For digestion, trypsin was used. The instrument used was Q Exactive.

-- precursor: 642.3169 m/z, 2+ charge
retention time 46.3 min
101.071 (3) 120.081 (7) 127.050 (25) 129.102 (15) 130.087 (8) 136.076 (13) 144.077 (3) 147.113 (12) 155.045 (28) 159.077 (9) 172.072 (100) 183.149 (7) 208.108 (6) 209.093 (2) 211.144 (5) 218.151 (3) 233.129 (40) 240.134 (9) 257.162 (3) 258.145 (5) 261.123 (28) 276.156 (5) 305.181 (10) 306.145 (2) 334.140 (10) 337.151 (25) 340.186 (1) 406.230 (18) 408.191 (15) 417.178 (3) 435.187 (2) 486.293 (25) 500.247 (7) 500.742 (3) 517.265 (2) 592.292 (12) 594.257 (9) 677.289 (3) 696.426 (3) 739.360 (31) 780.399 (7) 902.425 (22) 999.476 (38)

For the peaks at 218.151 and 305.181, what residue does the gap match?
Here the gap is 87.030, a match for serine (S) with its residue mass of 87.032.

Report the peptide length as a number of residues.
11 amino acid residues.

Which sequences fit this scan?
GNIPYFE[+57.0215]TSAK
Probability correct: 90%
Close rivals: none found

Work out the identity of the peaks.
147.113 = y1 | 218.151 = y2 | 305.181 = y3 | 406.230 = y4 | 592.292 = y5 | 739.360 = y6 | 902.425 = y7 | 999.476 = y8 | 500.247 = y8 2+ | 172.072 = b2 | 129.102 = y1-H2O | 130.087 = y1-NH3 | 155.045 = b2-NH3 | 144.077 = a2 | 257.162 = a3 | 159.077 = internal-SA | 183.149 = internal-IP-CO | 211.144 = internal-IP | 233.129 = internal-PY-CO | 261.123 = internal-PY | 306.145 = internal-FE[+57.0215]-CO | 334.140 = internal-FE[+57.0215] | 408.191 = internal-PYF | 417.178 = internal-FE[+57.0215]T-H2O | 435.187 = internal-FE[+57.0215]T | 594.257 = internal-PYFE[+57.0215] | 120.081 = immonium F | 136.076 = immonium Y

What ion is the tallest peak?
m/z 172.072 is assigned as b2, that is, the first 2 residues (GN), charge 1+.

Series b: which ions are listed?
b2.